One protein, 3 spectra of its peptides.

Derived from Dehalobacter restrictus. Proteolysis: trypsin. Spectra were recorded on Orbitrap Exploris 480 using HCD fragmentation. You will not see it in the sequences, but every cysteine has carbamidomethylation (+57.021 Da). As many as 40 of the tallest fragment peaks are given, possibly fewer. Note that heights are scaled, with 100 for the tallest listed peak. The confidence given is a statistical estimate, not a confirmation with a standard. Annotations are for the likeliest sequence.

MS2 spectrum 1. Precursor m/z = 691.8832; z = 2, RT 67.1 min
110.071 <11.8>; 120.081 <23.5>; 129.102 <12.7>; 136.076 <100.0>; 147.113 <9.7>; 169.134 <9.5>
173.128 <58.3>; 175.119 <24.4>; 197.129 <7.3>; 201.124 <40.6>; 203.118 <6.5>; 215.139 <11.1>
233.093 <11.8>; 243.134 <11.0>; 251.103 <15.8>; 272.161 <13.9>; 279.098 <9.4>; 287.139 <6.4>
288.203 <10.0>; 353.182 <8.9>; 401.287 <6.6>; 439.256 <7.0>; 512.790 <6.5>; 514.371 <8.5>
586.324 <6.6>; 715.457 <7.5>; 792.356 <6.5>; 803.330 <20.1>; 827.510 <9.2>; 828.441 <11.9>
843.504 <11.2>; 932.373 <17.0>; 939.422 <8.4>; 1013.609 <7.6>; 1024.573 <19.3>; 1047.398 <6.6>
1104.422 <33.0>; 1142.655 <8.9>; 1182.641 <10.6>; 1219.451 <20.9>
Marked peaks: 147.113 = y1 +K, 586.324 = y4 +LYY, 1024.573 = y8, 512.790 = y8²⁺, 1182.641 = y10 +AS, 201.124 = b2 +SL, 272.161 = b3 +A, 129.102 = y1-H2O, 173.128 = a2, 169.134 = internal PV-CO, 197.129 = internal PV, 215.139 = internal LE-CO, 243.134 = internal LE, 439.256 = internal PVLE, 136.076 = immonium Y
Best match: SLASPVLELYYK
Estimated probability: 0.99

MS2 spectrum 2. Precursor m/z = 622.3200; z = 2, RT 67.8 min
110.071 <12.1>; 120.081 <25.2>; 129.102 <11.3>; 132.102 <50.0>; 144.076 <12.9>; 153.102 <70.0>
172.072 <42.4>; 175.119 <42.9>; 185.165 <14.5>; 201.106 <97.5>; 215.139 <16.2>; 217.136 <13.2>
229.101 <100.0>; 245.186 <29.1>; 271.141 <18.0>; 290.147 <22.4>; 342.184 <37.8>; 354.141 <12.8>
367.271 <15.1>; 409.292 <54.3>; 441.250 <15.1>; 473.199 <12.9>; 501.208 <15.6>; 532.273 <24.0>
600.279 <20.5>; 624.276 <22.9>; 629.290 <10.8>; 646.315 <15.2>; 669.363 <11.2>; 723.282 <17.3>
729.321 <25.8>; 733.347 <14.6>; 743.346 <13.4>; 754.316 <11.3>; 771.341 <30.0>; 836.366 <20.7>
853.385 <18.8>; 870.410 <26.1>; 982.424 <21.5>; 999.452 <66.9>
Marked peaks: 132.102 = y1 +L, 245.186 = y2 +L, 172.072 = b2 +NG, 271.141 = b3 +V, 624.276 = b6 +DTH, 771.341 = b7 +F, 870.410 = b8 +V, 999.452 = b9 +E, 754.316 = b7-NH3, 853.385 = b8-NH3, 982.424 = b9-NH3, 144.076 = a2, 743.346 = a7, 354.141 = internal DTH, 501.208 = internal DTHF, 110.071 = immonium H, 120.081 = immonium F
Best match: NGVDTHFVELL
Estimated probability: 0.99

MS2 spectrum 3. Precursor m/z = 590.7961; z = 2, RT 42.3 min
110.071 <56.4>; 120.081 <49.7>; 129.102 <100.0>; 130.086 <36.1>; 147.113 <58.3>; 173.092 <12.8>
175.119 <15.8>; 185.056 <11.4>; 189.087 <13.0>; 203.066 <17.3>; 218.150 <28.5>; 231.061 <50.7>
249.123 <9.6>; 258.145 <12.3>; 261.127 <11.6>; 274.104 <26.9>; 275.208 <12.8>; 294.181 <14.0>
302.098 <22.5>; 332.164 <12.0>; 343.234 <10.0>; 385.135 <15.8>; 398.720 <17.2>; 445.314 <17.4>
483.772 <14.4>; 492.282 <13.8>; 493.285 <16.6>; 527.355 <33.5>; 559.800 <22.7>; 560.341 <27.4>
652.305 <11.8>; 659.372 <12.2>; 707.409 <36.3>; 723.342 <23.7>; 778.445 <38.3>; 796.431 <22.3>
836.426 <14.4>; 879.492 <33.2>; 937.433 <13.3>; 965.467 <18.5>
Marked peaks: 147.113 = y1 +K, 275.208 = y2 +K, 445.314 = y4 +GI, 560.341 = y5 +N[Deamidated], 707.409 = y6 +F, 778.445 = y7 +A, 879.492 = y8 +T, 231.061 = b2 +DD, 302.098 = b3 +A, 129.102 = y1-H2O, 130.086 = y1-NH3, 385.135 = b4-H2O, 203.066 = a2, 274.104 = a3, 173.092 = internal AT, 120.081 = immonium F
Best match: DDATAFN[Deamidated]GIKK
Estimated probability: 0.99

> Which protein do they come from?
Phosphoribosylaminoimidazole-succinocarboxamide synthase (purC, A0A857DIU4).

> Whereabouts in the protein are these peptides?
DDATAFNGIKK (30-40), NGVDTHFVELL (64-74), SLASPVLELYYK (112-123).

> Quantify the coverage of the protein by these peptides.
Coverage: 34 of 239 residues, 14%.